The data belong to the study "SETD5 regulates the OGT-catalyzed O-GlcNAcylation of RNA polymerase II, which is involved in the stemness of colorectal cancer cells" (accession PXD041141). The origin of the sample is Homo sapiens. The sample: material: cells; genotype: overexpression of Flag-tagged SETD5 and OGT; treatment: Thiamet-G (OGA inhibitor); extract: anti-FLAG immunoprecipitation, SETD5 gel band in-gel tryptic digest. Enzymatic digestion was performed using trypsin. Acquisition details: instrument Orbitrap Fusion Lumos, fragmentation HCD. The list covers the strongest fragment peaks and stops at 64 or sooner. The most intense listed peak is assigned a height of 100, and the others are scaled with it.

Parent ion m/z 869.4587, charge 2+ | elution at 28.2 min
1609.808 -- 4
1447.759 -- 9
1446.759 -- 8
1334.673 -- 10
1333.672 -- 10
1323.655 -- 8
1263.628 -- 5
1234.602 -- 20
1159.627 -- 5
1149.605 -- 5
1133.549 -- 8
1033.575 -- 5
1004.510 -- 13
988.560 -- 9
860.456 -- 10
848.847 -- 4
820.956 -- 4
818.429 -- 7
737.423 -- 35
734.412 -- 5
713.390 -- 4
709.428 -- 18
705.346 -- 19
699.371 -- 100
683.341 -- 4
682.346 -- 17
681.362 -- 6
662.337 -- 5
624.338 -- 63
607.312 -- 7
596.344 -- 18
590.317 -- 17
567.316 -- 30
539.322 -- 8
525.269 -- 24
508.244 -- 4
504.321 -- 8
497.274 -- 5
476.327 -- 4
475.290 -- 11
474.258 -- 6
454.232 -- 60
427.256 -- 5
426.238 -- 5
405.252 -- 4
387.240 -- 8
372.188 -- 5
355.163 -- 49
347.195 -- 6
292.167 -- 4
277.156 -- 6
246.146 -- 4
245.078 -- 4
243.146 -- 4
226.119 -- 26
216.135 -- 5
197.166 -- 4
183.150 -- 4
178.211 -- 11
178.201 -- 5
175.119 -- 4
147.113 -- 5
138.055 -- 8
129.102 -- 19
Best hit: KYLVTEWLN[Deamidated]DKAEK 99%
Modified residues: deamidation on N9 | Chemical formula: C80H124N18O25 | Precursor mass error: +2.5 ppm | Matched intensity: 27% | Cleavages seen: 12 of 13 | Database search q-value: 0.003 | Stretches of unproven order: A12-E13
Fragment matches: 129.102: y1-H2O, 147.113: y1, 292.167: b2, 347.195: y3, 387.240: b3-H2O, 405.252: b3, 475.290: y4, 476.327: a4, 504.321: b4, 590.317: y5, 705.346: y6, 734.412: b6, 818.429: y7, 860.456: p-H2O++, 1004.510: y8, 1033.575: b8, 1133.549: y9, 1234.602: y10, 1263.628: b10, 1333.672: y11, 1334.673: y11 13C, 1446.759: y12, 1447.759: y12 13C, 1609.808: y13